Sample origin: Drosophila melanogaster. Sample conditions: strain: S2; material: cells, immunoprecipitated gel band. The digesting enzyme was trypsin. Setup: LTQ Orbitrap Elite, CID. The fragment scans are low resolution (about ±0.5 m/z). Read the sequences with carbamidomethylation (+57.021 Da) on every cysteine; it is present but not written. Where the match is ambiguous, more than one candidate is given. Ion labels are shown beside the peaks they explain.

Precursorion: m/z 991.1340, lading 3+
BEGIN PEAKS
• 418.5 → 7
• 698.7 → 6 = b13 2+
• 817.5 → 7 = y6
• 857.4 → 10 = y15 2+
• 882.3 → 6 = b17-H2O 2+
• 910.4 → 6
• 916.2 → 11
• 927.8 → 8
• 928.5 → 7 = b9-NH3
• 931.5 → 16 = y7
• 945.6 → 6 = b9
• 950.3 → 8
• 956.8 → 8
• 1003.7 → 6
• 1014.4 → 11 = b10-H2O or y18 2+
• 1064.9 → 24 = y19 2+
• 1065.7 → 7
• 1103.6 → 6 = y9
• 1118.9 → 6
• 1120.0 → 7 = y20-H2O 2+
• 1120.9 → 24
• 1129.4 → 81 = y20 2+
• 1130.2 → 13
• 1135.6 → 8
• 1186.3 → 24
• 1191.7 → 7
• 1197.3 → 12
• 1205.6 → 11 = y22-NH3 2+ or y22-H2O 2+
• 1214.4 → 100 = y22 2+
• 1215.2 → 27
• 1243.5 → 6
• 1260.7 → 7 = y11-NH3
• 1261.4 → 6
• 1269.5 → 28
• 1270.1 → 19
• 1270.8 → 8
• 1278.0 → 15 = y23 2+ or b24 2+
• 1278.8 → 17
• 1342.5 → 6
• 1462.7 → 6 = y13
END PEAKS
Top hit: SSNQQGIETSNIHLANSSTANNWVENR 99%
Modifications: none
Monoisotopic mass: 2970.3816 Da
Precursor error: -0.5 ppm
Explained intensity: 55%
Backbone bonds with an ion: 10 of 26
Species: Drosophila melanogaster
Residues whose order the peaks leave open: S1-Q5, G6-I7, S10-I12, A15-S18, T19-A20, N22-R27